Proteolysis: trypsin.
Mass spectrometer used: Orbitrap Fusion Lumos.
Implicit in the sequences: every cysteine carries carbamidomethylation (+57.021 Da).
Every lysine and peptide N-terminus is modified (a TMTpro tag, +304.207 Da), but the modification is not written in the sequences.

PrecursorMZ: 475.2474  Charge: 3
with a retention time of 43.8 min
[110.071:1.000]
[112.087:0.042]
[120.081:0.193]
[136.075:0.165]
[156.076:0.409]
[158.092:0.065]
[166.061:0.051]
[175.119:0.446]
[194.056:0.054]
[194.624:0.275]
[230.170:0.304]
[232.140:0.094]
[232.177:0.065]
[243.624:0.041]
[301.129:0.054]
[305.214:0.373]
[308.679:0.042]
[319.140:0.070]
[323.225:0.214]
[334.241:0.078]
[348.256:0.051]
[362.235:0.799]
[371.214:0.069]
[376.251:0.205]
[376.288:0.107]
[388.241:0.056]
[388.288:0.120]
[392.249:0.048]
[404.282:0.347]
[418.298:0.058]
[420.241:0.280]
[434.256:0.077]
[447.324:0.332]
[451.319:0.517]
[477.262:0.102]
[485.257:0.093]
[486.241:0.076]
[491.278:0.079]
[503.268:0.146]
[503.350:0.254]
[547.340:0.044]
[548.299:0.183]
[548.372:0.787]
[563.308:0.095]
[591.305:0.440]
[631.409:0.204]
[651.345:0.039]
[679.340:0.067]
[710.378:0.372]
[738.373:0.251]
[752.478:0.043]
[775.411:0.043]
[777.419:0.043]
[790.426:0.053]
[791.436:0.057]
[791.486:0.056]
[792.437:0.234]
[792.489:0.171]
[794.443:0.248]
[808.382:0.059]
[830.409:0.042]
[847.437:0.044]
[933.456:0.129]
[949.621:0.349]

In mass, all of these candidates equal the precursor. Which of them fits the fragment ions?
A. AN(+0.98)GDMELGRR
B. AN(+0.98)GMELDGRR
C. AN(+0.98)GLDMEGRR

B, namely AN(+0.98)GMELDGRR. The number of matched b and y ions is 7 for A, 11 for B and 7 for C.

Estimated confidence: 0.99
Identified fragments: y1 = 175.119; y3 = 388.241; y3++ = 194.624; y4 = 503.268; y5++ = 308.679; y8 = 933.456; b1 = 376.251; b2 = 491.278; b3 = 548.299; b4 = 679.340; b5 = 808.382; y1-NH3 = 158.092; y3-NH3 = 371.214; y4-H2O = 485.257; y4-NH3 = 486.241; y4-NH3++ = 243.624; a1 = 348.256; a4 = 651.345; R-NH3 immonium = 112.087; whole tag = 305.214